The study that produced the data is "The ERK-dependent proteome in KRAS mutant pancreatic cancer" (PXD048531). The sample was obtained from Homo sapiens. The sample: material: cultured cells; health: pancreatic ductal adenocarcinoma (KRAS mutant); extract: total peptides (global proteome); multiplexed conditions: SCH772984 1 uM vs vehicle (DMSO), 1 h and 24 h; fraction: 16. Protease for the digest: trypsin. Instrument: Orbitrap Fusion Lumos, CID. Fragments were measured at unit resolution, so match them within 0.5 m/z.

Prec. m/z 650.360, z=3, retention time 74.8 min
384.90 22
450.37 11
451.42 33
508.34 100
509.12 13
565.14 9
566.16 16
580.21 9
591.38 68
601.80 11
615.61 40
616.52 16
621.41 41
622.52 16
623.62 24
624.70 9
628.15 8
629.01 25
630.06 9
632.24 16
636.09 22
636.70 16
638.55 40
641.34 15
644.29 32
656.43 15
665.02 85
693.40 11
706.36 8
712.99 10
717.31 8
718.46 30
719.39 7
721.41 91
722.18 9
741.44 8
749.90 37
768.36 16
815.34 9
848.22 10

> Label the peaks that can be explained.
y4 2+ 384.90, y1 451.42, y2 508.34, b8 2+ 591.38, y3 621.41, y3 M+1 622.52, y9 2+ 629.01, precursor-H2O 3+ 644.29, b9 2+ 665.02, b3 693.40, b10 2+ 721.41, b11 2+ 749.90, y4 768.36

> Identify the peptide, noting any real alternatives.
{"[+304.2071]-LFQSDTNAM[+15.9949]LGK[+304.2071]": "high"}

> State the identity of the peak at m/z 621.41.
At m/z 621.41 the ion is y3, which denotes the last 3 residues (LGK), charge 1+.

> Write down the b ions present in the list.
b3, b8, b9, b10 and b11.

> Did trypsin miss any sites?
Missed cleavages: none.